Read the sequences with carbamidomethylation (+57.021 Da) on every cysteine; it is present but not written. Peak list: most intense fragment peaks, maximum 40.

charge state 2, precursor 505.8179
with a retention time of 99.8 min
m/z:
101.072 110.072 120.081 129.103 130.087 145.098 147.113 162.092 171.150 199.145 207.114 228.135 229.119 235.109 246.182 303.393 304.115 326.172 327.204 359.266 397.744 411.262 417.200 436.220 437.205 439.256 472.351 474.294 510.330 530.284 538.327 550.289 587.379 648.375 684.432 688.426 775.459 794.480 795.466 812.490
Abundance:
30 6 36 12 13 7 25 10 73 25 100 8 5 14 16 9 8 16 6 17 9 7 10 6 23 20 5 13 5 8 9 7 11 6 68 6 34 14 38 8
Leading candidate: VVQPLDLVK
Assignment confidence: firm, 99%
Chemical formula: C47H83N11O13
Error: +4.0 ppm
Matched intensity: 59%
Backbone bonds with an ion: 7 of 8
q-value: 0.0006
Protein match: Mitochondrial 2-oxoglutarate/malate carrier protein (Dmel\CG1907, Q9VAJ9)
Protein positions: 34-42
Protein's organism: Drosophila melanogaster
Stretches of unproven order: none
Marked peaks: 171.150 -> a2 | 684.432 -> y6 | 795.466 -> y7-NH3 | 101.072 -> immonium Q | 147.113 -> y1 | 199.145 -> b2 | 439.256 -> internal PLDL | 359.266 -> y3 | 326.172 -> internal PLD | 246.182 -> y2 | 794.480 -> y7-H2O | 130.087 -> y1-NH3 | 474.294 -> y4 | 129.103 -> y1-H2O | 587.379 -> y5 | 538.327 -> internal PLDLV | 397.744 -> y7-H2O 2+ | 228.135 -> internal VQ | 812.490 -> y7 | 327.204 -> b3 | 229.119 -> internal LD

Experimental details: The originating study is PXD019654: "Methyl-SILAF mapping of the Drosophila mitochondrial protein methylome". Sample species: Drosophila melanogaster. Proteolysis was carried out with trypsin. Fragmentation | HCD.